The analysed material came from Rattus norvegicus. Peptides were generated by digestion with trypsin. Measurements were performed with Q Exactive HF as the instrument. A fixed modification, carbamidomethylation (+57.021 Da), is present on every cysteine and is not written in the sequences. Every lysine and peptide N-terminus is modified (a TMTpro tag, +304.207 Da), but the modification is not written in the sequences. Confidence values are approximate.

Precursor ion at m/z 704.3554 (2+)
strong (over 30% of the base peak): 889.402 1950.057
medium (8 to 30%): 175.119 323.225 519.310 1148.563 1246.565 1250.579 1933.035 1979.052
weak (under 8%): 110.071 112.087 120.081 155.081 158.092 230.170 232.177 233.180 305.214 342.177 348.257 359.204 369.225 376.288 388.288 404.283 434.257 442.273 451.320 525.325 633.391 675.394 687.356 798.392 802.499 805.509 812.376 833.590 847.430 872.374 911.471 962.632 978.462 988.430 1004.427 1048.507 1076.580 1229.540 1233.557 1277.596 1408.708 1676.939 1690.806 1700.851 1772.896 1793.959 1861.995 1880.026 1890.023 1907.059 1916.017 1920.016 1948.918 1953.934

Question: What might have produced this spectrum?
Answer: VDPCAMAPSR
ID confidence: 99%

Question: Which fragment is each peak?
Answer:
889.402: y8
519.310: b2
175.119: y1
305.214: cleaved tag
342.177: y3-NH3
404.283: b1
1004.427: y9
847.430: b5
359.204: y3
376.288: a1
872.374: y8-NH3
978.462: b6
112.087: imm R-NH3
158.092: y1-NH3